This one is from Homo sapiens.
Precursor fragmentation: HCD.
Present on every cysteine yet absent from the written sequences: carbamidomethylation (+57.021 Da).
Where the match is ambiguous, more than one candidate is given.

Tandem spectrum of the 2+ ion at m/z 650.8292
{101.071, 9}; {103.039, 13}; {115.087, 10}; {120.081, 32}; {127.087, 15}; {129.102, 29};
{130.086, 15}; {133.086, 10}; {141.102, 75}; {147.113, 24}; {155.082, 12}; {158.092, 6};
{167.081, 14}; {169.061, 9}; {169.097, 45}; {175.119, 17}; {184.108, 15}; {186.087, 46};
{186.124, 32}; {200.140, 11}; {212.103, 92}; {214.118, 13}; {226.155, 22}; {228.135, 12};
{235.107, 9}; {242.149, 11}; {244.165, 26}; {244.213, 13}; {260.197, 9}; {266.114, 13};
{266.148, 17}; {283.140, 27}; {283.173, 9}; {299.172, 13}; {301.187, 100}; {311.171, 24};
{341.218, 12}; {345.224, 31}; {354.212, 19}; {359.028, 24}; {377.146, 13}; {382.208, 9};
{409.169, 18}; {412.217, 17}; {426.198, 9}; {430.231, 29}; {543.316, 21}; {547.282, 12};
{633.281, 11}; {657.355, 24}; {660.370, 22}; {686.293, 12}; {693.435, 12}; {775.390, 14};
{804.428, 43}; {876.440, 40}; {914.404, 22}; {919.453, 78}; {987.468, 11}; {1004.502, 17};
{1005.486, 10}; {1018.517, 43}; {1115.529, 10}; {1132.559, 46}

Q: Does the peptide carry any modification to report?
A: Modifications to report: none.

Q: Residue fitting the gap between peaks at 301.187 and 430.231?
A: With a residue mass of 129.043, glutamate (E) matches the gap of 129.044.

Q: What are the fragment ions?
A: y1 147.113 | y2 244.165 | y3 301.187 | y4 430.231 | y5 543.316 | y6 657.355 | y7 804.428 | y8 919.453 | y9 1018.517 | y10 1132.559 | b2 169.097 | b3 283.140 | b4 382.208 | y1-H2O 129.102 | y1-NH3 130.086 | y2-H2O 226.155 | y4-H2O 412.217 | y10-NH3 1115.529 | b3-NH3 266.114 | a2 141.102 | a4 354.212 | int. GP-CO 127.087 | int. GP 155.082 | int. PN-CO 184.108 | int. NV-CO 186.124 | int. NL-CO 200.140 | int. PN 212.103 | int. NV 214.118 | int. NL 228.135 | int. PNV 311.171 | int. DFN 377.146 | int. PNVD 426.198 | imm(F) 120.081

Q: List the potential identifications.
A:
1. APNVDFNLEGPK [0.99]